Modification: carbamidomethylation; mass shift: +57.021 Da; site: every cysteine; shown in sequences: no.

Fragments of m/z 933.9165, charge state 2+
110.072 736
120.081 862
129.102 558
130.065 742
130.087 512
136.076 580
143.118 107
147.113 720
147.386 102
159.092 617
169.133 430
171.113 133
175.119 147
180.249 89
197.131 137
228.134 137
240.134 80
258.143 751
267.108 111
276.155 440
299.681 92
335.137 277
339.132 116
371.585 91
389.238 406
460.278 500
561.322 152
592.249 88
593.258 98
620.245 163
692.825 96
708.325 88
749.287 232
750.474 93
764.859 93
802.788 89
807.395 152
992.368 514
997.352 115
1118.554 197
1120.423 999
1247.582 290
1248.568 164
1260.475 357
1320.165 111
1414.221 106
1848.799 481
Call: [Formyl]-YFSGHENEQWTAIEK
Match probability: 0.85
Next best: -
Formula: C84H115N21O28
Precursor error: -1.9 ppm
Backbone bonds with an ion: 11 of 14
Protein match: Variant surface glycoprotein MITAT 1.2 (P26332)
Location: 326-340
Order not shown by the fragments: Y1-F2, S3-G4, N7-E8
Fragment matches: 147.113 = y(1) | 276.155 = y(2) | 389.238 = y(3) | 460.278 = y(4) | 561.322 = y(5) | 1118.554 = y(9) | 1247.582 = y(10) | 692.825 = y(11)++ | 764.859 = y(13)++ | 339.132 = b(2) | 620.245 = b(5) | 749.287 = b(6) | 992.368 = b(8) | 1120.423 = b(9) | 129.102 = y(1)-H2O | 130.087 = y(1)-NH3 | 258.143 = y(2)-H2O | 592.249 = a(5) | 267.108 = internal-HE | 110.072 = imm. H | 120.081 = imm. F | 136.076 = imm. Y | 159.092 = imm. W

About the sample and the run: Origin (species): Trypanosoma brucei. Digest: trypsin. Instrument used: Q Exactive. Processing: isotope clusters collapsed and converted to charge 1; other peaks left as measured.